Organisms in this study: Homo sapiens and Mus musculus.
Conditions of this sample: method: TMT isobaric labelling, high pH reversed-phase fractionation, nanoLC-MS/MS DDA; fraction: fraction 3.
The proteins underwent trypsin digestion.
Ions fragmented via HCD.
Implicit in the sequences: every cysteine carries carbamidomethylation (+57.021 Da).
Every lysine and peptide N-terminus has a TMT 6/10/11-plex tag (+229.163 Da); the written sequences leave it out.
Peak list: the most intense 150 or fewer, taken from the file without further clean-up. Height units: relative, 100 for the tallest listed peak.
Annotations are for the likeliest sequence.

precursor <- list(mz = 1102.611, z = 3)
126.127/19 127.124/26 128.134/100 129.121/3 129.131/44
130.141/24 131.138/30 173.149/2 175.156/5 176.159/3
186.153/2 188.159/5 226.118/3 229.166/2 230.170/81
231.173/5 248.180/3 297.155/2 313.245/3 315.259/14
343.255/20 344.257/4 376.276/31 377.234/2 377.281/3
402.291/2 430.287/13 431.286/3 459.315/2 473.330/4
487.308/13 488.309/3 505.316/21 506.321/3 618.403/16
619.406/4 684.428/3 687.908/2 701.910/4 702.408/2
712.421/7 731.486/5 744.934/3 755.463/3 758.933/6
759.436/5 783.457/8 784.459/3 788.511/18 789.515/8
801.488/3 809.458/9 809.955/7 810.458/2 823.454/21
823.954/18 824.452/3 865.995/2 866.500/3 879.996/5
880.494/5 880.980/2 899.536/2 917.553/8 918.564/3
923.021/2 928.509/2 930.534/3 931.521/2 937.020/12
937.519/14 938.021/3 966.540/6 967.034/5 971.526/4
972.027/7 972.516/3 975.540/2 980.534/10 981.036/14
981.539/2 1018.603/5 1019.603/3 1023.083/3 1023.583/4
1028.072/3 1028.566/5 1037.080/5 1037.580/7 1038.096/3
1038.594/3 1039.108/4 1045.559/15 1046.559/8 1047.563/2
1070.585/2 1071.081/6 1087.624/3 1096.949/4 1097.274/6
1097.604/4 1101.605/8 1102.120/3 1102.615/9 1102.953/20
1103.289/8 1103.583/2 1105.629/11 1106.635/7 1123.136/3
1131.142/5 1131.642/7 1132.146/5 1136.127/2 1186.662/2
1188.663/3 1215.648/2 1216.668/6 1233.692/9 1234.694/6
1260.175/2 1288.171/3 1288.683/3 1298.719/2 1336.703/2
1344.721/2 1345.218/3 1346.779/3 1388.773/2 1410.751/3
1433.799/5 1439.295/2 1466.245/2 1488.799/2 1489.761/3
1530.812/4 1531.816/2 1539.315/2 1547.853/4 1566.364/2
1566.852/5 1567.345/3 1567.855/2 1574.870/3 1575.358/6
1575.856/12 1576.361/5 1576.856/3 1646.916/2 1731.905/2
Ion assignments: reporter 126.127, reporter 127.124, reporter 128.134, reporter 129.131, reporter 130.141, reporter 131.138, internal PQ 226.118, tag ion 230.170, tag ion 13C 231.173, internal PQA 297.155, a1 315.259, b1 343.255, b1 13C 344.257, y1 376.276, y1 13C 377.281, a2 402.291, b2 430.287, a3 459.315, b3 487.308, b3 13C 488.309, y2 505.316, y2 13C 506.321, y3 618.403, y3 13C 619.406, a5 684.428, b9++ 701.910, b9++ 13C 702.408, b5 712.421, y4 731.486, a6 755.463, b10++ 758.933, b10++ 13C 759.436, b6 783.457, b6 13C 784.459, y5 788.511, y5 13C 789.515, b11++ 823.454, b11++ 13C 823.954, b11++ 13C2 824.452, b12++ 879.996, b12++ 13C 880.494, y6-H2O 899.536, y6 917.553, y6 13C 918.564, b13-NH3++ 928.509, b7 930.534, b13++ 937.020, b13++ 13C 937.519, b13++ 13C2 938.021, b14-H2O++ 971.526, b14-NH3++ 972.027, b14++ 980.534, b14++ 13C 981.036, b14++ 13C2 981.539, y7 1018.603, y7 13C 1019.603, b15-H2O++ 1028.072, b15-NH3++ 1028.566, b15++ 1037.080, b15++ 13C 1037.580, b8 1045.559, b8 13C 1046.559, b8 13C2 1047.563, y8-H2O 1087.624, parent-NH3+++ 1096.949, parent-NH3+++ 13C 1097.274, parent-NH3+++ 13C2 1097.604, parent+++ 1102.615, parent+++ 13C 1102.953, parent+++ 13C2 1103.289, y8 1105.629, y8 13C 1106.635, y16++ 1131.142, y16++ 13C 1131.642, y16++ 13C2 1132.146, y17++ 1188.663, y9-NH3 1216.668, y9 1233.692, y9 13C 1234.694, b20++ 1288.171, b20++ 13C 1288.683, b21++ 1344.721, b21++ 13C 1345.218, y10 1346.779, y11 1433.799, y12-NH3 1530.812, y12-NH3 13C 1531.816, y12 1547.853
Candidates, best first:
- LSGPQAFDKNEINSIQSTEGLLEK (99%)
Modified residues: only the fixed ones | Chemical formula: C137[13C]12H244N33[15N]3O47 | Calculated mass: 3304.8123 Da | Matched intensity: 81% | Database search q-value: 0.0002 | From protein: Mediator of RNA polymerase II transcription subunit 17 (Med17, Q8VCD5) | Position in protein: 405-428 | Neutral mass: 3304.811 Da